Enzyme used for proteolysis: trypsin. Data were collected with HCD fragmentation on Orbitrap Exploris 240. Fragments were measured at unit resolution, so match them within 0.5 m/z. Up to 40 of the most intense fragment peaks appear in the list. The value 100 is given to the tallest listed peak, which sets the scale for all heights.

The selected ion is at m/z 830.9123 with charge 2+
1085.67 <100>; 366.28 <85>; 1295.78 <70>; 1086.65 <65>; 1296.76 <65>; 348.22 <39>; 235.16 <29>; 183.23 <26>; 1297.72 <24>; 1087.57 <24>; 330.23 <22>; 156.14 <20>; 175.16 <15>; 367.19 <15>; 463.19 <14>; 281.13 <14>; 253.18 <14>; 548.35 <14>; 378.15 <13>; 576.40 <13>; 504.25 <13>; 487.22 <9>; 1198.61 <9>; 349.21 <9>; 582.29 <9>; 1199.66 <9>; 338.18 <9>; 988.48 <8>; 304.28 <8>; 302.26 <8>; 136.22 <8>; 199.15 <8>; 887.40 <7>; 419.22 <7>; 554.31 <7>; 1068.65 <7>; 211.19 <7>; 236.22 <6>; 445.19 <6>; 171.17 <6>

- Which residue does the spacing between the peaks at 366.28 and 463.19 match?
  The gap equals 96.91 and corresponds to proline (P), which has a residue mass of 97.05.

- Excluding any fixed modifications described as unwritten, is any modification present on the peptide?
  No, there is none to report.

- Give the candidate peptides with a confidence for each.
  {"LDHPIPTGYYPTMR": 0.99}

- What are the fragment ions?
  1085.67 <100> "y9"; 366.28 <85> "b3"; 1295.78 <70> "y11"; 1086.65 <65> "y9+i"; 1296.76 <65> "y11+i"; 348.22 <39> "b3-H2O"; 235.16 <29> "n/a"; 183.23 <26> "n/a"; 1297.72 <24> "n/a"; 1087.57 <24> "n/a"; 330.23 <22> "n/a"; 156.14 <20> "n/a"; 175.16 <15> "y1"; 367.19 <15> "b3+i"; 463.19 <14> "b4"; 281.13 <14> "n/a"; 253.18 <14> "n/a"; 548.35 <14> "a5"; 378.15 <13> "n/a"; 576.40 <13> "b5"; 504.25 <13> "y4"; 487.22 <9> "y4-NH3"; 1198.61 <9> "y10"; 349.21 <9> "n/a"; 582.29 <9> "n/a"; 1199.66 <9> "y10+i"; 338.18 <9> "a3"; 988.48 <8> "y8"; 304.28 <8> "n/a"; 302.26 <8> "n/a"; 136.22 <8> "immonium Y"; 199.15 <8> "n/a"; 887.40 <7> "y7"; 419.22 <7> "n/a"; 554.31 <7> "n/a"; 1068.65 <7> "y9-NH3"; 211.19 <7> "b2-H2O"; 236.22 <6> "n/a"; 445.19 <6> "b4-H2O"; 171.17 <6> "n/a"